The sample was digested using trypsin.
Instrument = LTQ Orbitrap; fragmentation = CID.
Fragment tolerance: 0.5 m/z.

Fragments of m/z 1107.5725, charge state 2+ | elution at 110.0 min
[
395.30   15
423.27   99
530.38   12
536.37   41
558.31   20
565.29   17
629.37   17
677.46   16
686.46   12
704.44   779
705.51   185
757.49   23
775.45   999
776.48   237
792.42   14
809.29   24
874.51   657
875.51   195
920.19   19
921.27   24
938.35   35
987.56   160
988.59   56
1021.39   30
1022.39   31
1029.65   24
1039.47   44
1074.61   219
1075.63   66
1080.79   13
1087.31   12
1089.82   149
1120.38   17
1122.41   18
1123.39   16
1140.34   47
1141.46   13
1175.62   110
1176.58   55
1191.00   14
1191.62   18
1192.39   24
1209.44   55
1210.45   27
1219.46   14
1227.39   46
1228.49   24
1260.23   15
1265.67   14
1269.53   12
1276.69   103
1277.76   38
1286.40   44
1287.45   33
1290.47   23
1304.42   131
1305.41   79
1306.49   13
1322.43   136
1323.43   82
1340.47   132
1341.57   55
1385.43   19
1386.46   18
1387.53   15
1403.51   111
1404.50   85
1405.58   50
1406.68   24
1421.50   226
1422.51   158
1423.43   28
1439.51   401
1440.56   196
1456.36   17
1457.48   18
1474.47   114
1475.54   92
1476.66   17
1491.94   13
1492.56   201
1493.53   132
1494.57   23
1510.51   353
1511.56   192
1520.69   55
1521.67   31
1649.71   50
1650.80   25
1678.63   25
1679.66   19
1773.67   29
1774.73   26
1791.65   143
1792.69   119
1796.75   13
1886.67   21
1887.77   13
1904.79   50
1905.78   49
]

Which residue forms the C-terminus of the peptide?
K, that is, lysine.

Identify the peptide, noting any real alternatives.
GVFNFEDETTSIVAPAILYK
Estimated probability: 99%

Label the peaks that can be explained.
| m/z | ion |
|---|---|
| 423.27 | y3+ |
| 536.37 | y4+ |
| 704.44 | y6+ |
| 775.45 | y7+ |
| 874.51 | y8+ |
| 987.56 | y9+ |
| 1074.61 | y10+ |
| 1175.62 | y11+ |
| 1276.69 | y12+ |
| 1520.69 | y14+ |
| 1649.71 | y15+ |
| 1029.65 | y18++ |
| 809.29 | b7+ |
| 938.35 | b8+ |
| 1039.47 | b9+ |
| 1140.34 | b10+ |
| 1227.39 | b11+ |
| 1340.47 | b12+ |
| 1439.51 | b13+ |
| 1510.51 | b14+ |
| 1678.63 | b16+ |
| 1791.65 | b17+ |
| 1904.79 | b18+ |
| 757.49 | y7-H2O+ |
| 921.27 | b8-NH3+ |
| 1021.39 | b9-H2O+ |
| 1022.39 | b9-NH3+ |
| 1209.44 | b11-H2O+ |
| 1322.43 | b12-H2O+ |
| 1421.50 | b13-H2O+ |
| 1492.56 | b14-H2O+ |
| 1773.67 | b17-H2O+ |
| 705.51 | y6+ iso1 |
| 776.48 | y7+ iso1 |
| 875.51 | y8+ iso1 |
| 988.59 | y9+ iso1 |
| 1075.63 | y10+ iso1 |
| 1141.46 | b10+ iso1 |
| 1176.58 | y11+ iso1 |
| 1228.49 | b11+ iso1 |
| 1277.76 | y12+ iso1 |
| 1323.43 | b12-H2O+ iso1 |
| 1341.57 | b12+ iso1 |
| 1422.51 | b13-H2O+ iso1 |
| 1440.56 | b13+ iso1 |
| 1493.53 | b14-H2O+ iso1 |
| 1511.56 | b14+ iso1 |
| 1521.67 | y14+ iso1 |
| 1679.66 | b16+ iso1 |
| 1792.69 | b17+ iso1 |
| 1905.78 | b18+ iso1 |

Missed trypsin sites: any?
No, none.

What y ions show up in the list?
y3, y4, y6, y7, y8, y9, y10, y11, y12, y14, y15 and y18.

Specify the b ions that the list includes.
b7, b8, b9, b10, b11, b12, b13, b14, b16, b17 and b18.

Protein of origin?
Disease resistance response protein Pi49 (KIW84_014353, A0A9D5BMZ2, Pisum sativum), residues 2 to 21.